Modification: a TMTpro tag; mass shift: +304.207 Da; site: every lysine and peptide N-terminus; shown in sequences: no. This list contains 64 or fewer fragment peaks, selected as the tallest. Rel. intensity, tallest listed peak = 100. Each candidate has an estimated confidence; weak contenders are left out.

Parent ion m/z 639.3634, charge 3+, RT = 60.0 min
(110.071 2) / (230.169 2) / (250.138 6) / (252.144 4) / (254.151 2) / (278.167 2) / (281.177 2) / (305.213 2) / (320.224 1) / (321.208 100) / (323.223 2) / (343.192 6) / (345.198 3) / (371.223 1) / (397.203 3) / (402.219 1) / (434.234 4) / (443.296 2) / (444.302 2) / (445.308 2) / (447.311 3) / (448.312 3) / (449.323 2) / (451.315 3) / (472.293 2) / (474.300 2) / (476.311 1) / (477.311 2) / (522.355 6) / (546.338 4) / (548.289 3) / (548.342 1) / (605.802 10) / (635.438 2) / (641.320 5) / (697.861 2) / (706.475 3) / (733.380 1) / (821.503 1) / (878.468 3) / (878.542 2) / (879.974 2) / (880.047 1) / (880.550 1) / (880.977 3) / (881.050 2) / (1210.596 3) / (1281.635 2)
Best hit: RQYDIDDAIAK (99%)
Modified residues: only the fixed ones | Elemental formula: C72[13C]14H140N18[15N]4O26 | Calculated mass: 1915.0660 Da | Mass error: +1.2 ppm | Intensity explained: 21% | Backbone bonds with an ion: 6 of 10 | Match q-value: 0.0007 | Protein match: Plectin (PLEC, Q15149) | Protein positions: 4338-4348 | Taxon: Homo sapiens | Residues whose order the peaks leave open: R1-D4, I5-D6
Assigned peaks: whole tag 305.213, b4++ 434.234, y1 451.315, y2 522.355, b6++ 548.289, b7++ 605.802, y3 635.438, b8++ 641.320, b9++ 697.861, y4 706.475, b10++ 733.380, y5 821.503, b7 1210.596, b8 1281.635

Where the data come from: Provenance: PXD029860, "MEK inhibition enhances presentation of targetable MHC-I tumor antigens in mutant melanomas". Origin (species): Homo sapiens. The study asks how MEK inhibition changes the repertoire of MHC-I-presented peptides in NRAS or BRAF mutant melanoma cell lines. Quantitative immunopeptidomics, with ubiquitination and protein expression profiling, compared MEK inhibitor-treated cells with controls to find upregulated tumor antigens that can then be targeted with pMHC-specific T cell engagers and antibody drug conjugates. Sample details: strain: SK-MEL-28; material: melanoma cells. The enzyme used for digestion was trypsin. The peptide ions were fragmented by HCD; the mass spectrometer was Orbitrap Exploris 480.